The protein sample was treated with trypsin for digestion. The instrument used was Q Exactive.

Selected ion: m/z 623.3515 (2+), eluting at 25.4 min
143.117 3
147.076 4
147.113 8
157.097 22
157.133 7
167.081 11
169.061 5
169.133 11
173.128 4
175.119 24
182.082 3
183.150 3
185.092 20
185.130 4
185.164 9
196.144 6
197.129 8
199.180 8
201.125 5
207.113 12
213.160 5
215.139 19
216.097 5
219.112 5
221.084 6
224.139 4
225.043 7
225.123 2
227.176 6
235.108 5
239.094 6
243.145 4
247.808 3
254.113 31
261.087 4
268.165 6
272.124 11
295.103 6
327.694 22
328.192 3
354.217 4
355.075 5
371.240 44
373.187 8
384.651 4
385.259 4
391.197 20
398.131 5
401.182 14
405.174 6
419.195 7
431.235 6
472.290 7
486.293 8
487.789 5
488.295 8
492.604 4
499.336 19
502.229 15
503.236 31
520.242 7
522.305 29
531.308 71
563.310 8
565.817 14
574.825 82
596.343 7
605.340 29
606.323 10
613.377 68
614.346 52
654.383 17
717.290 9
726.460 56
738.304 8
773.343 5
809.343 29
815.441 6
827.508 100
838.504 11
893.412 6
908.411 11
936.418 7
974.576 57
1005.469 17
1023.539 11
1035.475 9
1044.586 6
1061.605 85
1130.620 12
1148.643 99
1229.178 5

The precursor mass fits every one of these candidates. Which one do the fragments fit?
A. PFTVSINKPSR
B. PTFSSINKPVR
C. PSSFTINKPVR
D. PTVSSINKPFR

PSSFTINKPVR, option C. Compare the matched b and y ions: 3 for A, 8 for B, 16 for C and 3 for D.

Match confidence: secure
Peaks accounted for: 175.119 is y1, 371.240 is y3, 499.336 is y4, 613.377 is y5, 726.460 is y6, 827.508 is y7, 974.576 is y8, 487.789 is y8^2, 1061.605 is y9, 531.308 is y9^2, 1148.643 is y10, 574.825 is y10^2, 185.092 is b2, 272.124 is b3, 419.195 is b4, 520.242 is b5, 354.217 is y3-NH3, 1044.586 is y9-NH3, 522.305 is y9-H2O^2, 1130.620 is y10-H2O, 565.817 is y10-H2O^2, 167.081 is b2-H2O, 254.113 is b3-H2O, 401.182 is b4-H2O, 502.229 is b5-H2O, 157.097 is a2, 391.197 is a4, 614.346 is prec-H2O^2, 169.133 is int(PV-CO), 197.129 is int(PV), 207.113 is int(SF-CO), 215.139 is int(TI), 235.108 is int(SF), 243.145 is int(NK)